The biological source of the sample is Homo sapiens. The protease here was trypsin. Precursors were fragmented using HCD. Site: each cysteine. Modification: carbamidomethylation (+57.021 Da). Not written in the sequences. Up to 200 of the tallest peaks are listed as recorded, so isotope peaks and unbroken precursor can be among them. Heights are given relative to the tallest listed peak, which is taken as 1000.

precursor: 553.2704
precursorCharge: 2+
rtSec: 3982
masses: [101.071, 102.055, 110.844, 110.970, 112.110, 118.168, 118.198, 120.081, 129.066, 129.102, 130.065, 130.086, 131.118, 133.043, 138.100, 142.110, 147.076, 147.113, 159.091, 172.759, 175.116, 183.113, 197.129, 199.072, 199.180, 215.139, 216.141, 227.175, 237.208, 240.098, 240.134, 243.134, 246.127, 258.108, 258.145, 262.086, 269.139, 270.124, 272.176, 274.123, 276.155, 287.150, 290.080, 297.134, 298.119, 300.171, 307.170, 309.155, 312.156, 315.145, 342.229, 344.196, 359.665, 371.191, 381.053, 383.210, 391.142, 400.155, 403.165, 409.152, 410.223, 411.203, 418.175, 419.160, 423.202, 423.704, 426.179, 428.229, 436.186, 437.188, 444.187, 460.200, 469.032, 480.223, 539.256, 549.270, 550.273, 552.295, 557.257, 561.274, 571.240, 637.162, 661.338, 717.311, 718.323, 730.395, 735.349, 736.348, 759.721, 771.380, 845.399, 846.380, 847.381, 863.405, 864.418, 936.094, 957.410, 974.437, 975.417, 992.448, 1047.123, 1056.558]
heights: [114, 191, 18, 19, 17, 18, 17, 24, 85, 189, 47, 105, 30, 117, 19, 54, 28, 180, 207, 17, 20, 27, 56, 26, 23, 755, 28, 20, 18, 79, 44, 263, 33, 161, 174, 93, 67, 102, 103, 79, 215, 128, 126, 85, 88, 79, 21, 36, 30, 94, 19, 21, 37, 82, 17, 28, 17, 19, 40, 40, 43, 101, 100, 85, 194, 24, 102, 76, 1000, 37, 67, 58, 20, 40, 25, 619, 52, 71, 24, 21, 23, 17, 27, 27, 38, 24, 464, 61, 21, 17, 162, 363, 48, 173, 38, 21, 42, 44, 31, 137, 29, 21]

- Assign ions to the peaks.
  147.113 = y1; 276.155 = y2; 436.186 = y3; 549.270 = y4; 735.349 = y5; 863.405 = y6; 992.448 = y7; 243.134 = b2; 371.191 = b3; 129.102 = y1-18; 130.086 = y1-17; 258.145 = y2-18; 418.175 = y3-18; 419.160 = y3-17; 718.323 = y5-17; 359.665 = y5-17^2+; 845.399 = y6-18; 846.380 = y6-17; 423.202 = y6-18^2+; 974.437 = y7-18; 975.417 = y7-17; 539.256 = b4-18; 215.139 = a2; 240.098 = int. EQ-18; 246.127 = int. LC-28; 258.108 = int. EQ; 262.086 = int. CE-28; 272.176 = int. WL-28; 274.123 = int. LC; 287.150 = int. QW-28; 290.080 = int. CE; 300.171 = int. WL; 315.145 = int. QW; 403.165 = int. LCE; 426.179 = int. EQW-18; 428.229 = int. QWL; 444.187 = int. EQW; 460.200 = int. WLC; 101.071 = immonium Q; 102.055 = immonium E; 133.043 = immonium C(cam); 159.091 = immonium W; 216.141 = a2 isotope; 423.704 = y6-18^2+ isotope; 437.188 = y3 isotope; 550.273 = y4 isotope; 736.348 = y5 isotope; 847.381 = y6-17 isotope

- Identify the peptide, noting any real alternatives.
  {"LEQWLCEK": "99%"}

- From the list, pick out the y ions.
  y1, y2, y3, y4, y5, y6 and y7.